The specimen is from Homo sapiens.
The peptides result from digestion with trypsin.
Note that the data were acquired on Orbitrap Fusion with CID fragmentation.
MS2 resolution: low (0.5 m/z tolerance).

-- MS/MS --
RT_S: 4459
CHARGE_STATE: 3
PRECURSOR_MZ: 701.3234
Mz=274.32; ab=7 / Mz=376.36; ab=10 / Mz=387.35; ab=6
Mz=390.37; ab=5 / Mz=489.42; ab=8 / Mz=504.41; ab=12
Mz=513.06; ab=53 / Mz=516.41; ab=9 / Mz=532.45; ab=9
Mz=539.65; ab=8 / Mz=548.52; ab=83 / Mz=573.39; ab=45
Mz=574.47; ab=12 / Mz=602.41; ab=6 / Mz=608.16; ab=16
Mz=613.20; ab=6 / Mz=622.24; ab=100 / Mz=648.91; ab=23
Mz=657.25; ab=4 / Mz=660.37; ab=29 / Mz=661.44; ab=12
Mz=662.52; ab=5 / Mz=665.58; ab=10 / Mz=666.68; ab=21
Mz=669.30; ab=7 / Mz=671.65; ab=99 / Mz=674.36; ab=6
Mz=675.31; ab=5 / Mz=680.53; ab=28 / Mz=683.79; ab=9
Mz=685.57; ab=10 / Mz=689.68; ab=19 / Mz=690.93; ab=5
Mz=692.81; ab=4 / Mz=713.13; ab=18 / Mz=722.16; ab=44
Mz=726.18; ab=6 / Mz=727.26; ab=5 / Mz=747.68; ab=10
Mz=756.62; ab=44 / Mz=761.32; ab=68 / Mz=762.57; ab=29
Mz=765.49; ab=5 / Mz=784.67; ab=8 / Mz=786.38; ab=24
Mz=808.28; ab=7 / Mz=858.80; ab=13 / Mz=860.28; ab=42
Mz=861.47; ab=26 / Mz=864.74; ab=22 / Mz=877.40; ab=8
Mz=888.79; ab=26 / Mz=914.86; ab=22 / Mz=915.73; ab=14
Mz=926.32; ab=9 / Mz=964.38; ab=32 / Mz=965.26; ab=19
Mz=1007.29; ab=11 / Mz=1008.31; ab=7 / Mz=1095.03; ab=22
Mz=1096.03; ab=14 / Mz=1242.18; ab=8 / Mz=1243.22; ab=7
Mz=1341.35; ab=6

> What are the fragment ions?
274.32: y(2)
387.35: y(3)
390.37: b(1)
504.41: y(9)^2
516.41: y(4)
539.65: y(10)^2
573.39: y(5)
574.47: y(5) isotope
602.41: b(3)
660.37: y(6)
661.44: y(6) isotope
671.65: b(9)^2
722.16: b(10)^2
756.62: b(11)-18^2
761.32: y(7)
765.49: b(11)^2
808.28: y(14)^2
858.80: b(13)^2
860.28: y(8)
861.47: y(8) isotope
877.40: b(5)
914.86: b(14)^2
964.38: b(15)^2
1007.29: y(9) or b(6)-17
1341.35: b(9)

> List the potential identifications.
[+229.1629]-C[+57.0215]PDC[+57.0215]DM[+15.9949]AFVTSGELVR
Probability correct: 0.99
Close rivals: none close

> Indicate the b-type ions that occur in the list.
b1, b3, b5, b9, b10, b11, b13, b14 and b15.